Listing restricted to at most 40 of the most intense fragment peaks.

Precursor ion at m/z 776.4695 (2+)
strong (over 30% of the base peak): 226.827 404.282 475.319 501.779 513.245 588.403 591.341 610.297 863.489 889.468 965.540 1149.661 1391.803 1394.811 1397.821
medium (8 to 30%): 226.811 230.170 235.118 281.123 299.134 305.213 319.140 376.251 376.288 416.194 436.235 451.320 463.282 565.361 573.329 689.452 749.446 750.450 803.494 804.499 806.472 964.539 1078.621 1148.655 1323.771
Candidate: [TMTpro]-VAITGGPSGGK[TMTpro]
Certainty: 0.99
Next best: none
Modifications: a TMTpro tag on the N-terminus and a TMTpro tag on K11
Intensity explained: 33%
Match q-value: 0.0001
Neutral mass: 1550.924 Da
Annotation: 299.134 GGPS internal, 305.213 cleaved tag, 376.288 a1, 404.282 b1, 451.320 y1, 475.319 b2, 565.361 y3, 588.403 b3, 689.452 b4, 749.446 y5, 803.494 b6, 806.472 y6, 863.489 y7, 964.539 y8, 1148.655 y10
Further peaks fit a co-eluting peptide: [TMTpro]-ASQPSNIASQAEETPPPHY/3 at m/z 776.72, with 319.140 y2, 416.194 y3, 463.282 b2, 513.245 y4, 591.341 b3, 610.297 y5, 889.468 b6

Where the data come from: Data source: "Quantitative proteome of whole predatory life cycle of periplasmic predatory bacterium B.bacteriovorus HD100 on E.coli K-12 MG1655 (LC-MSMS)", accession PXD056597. The origin of the sample is Bdellovibrio bacteriovorus HD100. Sample details: strain: HD100 and K-12 MG1655; material: cell pellet; genotype: wild type; medium: Ca/HEPES buffer. Protein digestion was performed with trypsin. Acquired on Orbitrap Fusion Lumos.